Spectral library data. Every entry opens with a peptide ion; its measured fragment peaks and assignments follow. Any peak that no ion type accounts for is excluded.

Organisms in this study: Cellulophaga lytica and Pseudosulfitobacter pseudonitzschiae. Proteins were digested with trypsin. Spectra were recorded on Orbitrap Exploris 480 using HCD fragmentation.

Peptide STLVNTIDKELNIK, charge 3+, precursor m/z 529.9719
129.102 / 22% y1-H2O
130.086 / 10% y1-NH3
147.113 / 23% y1
161.092 / 50% a2
171.077 / 17% b2-H2O
185.165 / 35% int. LV-CO
187.144 / 24% int. TL-CO
188.103 / 6% int. NT-CO
189.087 / 42% b2
197.128 / 14% int. TL-H2O
213.160 / 18% int. LV
214.119 / 11% int. VN
215.141 / 10% int. TL
216.099 / 10% int. NT
260.198 / 9% y2
284.161 / 19% b3-H2O
297.156 / 5% int. VNT-H2O
315.168 / 6% int. VNT
327.204 / 6% int. LVN
374.240 / 9% y3
428.250 / 6% int. TLVN
430.250 / 6% y7^2+
486.790 / 7% y8^2+
487.320 / 9% y4
523.966 / 14% parent-H2O^3+
537.312 / 17% y9^2+
542.289 / 17% b10-H2O^2+
585.330 / 12% y10-H2O^2+
585.824 / 15% y10-NH3^2+
594.335 / 75% y10^2+
616.367 / 14% y5
634.869 / 12% y11-H2O^2+
643.870 / 100% y11^2+
700.411 / 74% y12^2+
744.464 / 19% y6
859.489 / 51% y7
972.573 / 26% y8
1073.627 / 21% y9
1187.666 / 22% y10
Confidence: 99%

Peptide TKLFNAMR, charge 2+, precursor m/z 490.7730
101.108 / 1% immonium K
112.087 / 1% immonium R-NH3
120.081 / 4% immonium F
158.093 / 2% y1-NH3
175.119 / 8% y1
212.139 / 5% b2-H2O
213.123 / 1% b2-NH3
230.150 / 16% b2
289.132 / 1% y2-NH3
306.160 / 1% y2
325.223 / 6% b3-H2O
333.156 / 1% int. FNA
343.235 / 9% b3
360.171 / 1% y3-NH3
375.202 / 1% int. LFN
377.196 / 3% y3
431.733 / 2% y7-NH3^2+
440.247 / 11% y7^2+
446.243 / 1% int. LFNA
474.210 / 4% y4-NH3
481.767 / 2% parent-H2O^2+
482.262 / 2% parent-NH3^2+
621.285 / 2% y5-NH3
638.308 / 51% y5
734.369 / 2% y6-NH3
751.392 / 100% y6
879.489 / 2% y7
Confidence: 99%

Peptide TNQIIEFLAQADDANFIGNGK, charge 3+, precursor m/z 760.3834
101.071 / 38% immonium Q
120.081 / 51% immonium F
129.103 / 22% y1-H2O
147.113 / 10% y1
185.128 / 8% int. LA
200.103 / 40% int. AQ
204.134 / 16% y2
216.098 / 12% b2
277.120 / 11% int. EF
318.177 / 18% y3
327.131 / 9% b3-NH3
344.156 / 42% b3
375.200 / 100% y4
390.201 / 11% int. IEF
429.245 / 11% a4
457.238 / 49% b4
488.284 / 42% y5
570.326 / 14% b5
616.289 / 18% y12-H2O^2+
635.351 / 30% y6
699.367 / 35% b6
749.394 / 30% y7
820.435 / 30% y8
828.427 / 13% b7-H2O
846.439 / 61% b7
935.455 / 34% y9
959.520 / 14% b8
1030.567 / 12% b9
1050.489 / 57% y10
1121.522 / 69% y11
1249.579 / 19% y12
1303.601 / 11% y13-NH3
1320.627 / 14% y13
Confidence: 99%